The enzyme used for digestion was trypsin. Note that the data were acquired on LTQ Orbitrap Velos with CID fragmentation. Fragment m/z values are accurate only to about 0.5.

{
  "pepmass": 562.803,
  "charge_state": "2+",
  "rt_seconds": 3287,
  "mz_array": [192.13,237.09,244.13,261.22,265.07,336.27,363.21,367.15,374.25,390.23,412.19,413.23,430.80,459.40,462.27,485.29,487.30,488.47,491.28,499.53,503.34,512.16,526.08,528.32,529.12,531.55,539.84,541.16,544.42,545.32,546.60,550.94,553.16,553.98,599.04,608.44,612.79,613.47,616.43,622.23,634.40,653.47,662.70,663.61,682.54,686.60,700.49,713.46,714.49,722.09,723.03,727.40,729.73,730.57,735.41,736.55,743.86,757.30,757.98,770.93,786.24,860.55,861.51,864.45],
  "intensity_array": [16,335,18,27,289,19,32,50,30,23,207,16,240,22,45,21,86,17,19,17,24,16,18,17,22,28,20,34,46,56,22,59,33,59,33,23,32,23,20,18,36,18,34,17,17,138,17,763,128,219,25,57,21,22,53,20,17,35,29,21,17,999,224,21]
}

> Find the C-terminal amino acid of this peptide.
Lysine (K)

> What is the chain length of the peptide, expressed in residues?
It has 9 residues.

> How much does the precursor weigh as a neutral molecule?
(m/z − 1.00728) × 2 = 1123.591 Da.

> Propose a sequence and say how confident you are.
TYFPLLENK
Conf.: very strong, 99%

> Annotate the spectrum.
261.22 (y2 +NK) | 390.23 (y3 +E) | 713.46 (y6 +PLL) | 860.55 (y7 +F) | 430.80 (y7++) | 265.07 (b2 +TY) | 412.19 (b3 +F) | 735.41 (b6 +PLL) | 864.45 (b7 +E) | 485.29 (y4-H2O) | 237.09 (a2) | 413.23 (b3 isotope) | 714.49 (y6 isotope) | 736.55 (b6 isotope) | 861.51 (y7 isotope)

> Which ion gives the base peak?
Peak m/z 860.55 -> y7: the last 7 residues (FPLLENK), charge 1+.